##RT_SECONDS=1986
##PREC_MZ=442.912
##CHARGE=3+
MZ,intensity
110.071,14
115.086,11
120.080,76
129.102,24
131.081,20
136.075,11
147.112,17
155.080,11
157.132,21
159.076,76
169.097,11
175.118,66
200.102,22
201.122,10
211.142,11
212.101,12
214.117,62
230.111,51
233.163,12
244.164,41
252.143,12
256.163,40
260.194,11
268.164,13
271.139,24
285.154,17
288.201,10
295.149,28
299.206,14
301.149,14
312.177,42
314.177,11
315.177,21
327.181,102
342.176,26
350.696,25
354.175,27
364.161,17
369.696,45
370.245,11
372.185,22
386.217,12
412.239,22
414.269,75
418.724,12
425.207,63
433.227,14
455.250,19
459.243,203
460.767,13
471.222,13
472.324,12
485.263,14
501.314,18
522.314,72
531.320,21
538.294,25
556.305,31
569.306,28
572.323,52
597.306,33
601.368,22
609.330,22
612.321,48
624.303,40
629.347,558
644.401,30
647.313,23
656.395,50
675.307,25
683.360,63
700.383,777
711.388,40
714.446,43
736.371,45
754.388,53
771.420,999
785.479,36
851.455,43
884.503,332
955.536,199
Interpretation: TGAAAALAAGIFHR
How sure: 99%
Modified residues: none
Explained intensity: 77%
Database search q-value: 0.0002
Protein: Imidazole glycerol phosphate synthase hisHF (PPAR00522_LOCUS16268, A0A7S0V8H8)
Protein positions: 544-557
Precursor neutral mass: 1325.714 Da
Order not fixed by the main ion series: T1-G2
Fragment assignments:
| m/z | ion |
|---|---|
| 175.118 | y1 |
| 312.177 | y2 |
| 459.243 | y3 |
| 572.323 | y4 |
| 629.347 | y5 |
| 315.177 | y5^2+ |
| 700.383 | y6 |
| 350.696 | y6^2+ |
| 771.420 | y7 |
| 386.217 | y7^2+ |
| 884.503 | y8 |
| 955.536 | y9 |
| 159.076 | b2 |
| 230.111 | b3 |
| 301.149 | b4 |
| 372.185 | b5 |
| 556.305 | b7 |
| 295.149 | y2-NH3 |
| 612.321 | y5-NH3 |
| 683.360 | y6-NH3 |
| 754.388 | y7-NH3 |
| 212.101 | b3-H2O |
| 354.175 | b5-H2O |
| 425.207 | b6-H2O |
| 538.294 | b7-H2O |
| 609.330 | b8-H2O |
| 131.081 | a2 |
| 200.102 | GAA internal |
| 214.117 | AAA internal |
| 256.163 | AAL internal |
| 271.139 | GAAA internal |
| 285.154 | AAAA internal |
| 110.071 | immonium H |
| 120.080 | immonium F |

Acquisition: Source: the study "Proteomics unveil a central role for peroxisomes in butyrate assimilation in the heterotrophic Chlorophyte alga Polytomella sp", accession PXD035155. The sample derives from Polytomella sp. SAG 198.80. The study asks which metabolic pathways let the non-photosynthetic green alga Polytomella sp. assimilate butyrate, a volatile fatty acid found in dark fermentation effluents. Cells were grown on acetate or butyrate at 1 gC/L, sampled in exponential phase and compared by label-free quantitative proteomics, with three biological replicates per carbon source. Experimental condition: strain: SAG 198.80; material: cells; medium: HAP medium with acetate (1 gC/L); time: exponential growth phase. Proteins were digested with trypsin. Acquisition was done on Q Exactive HF.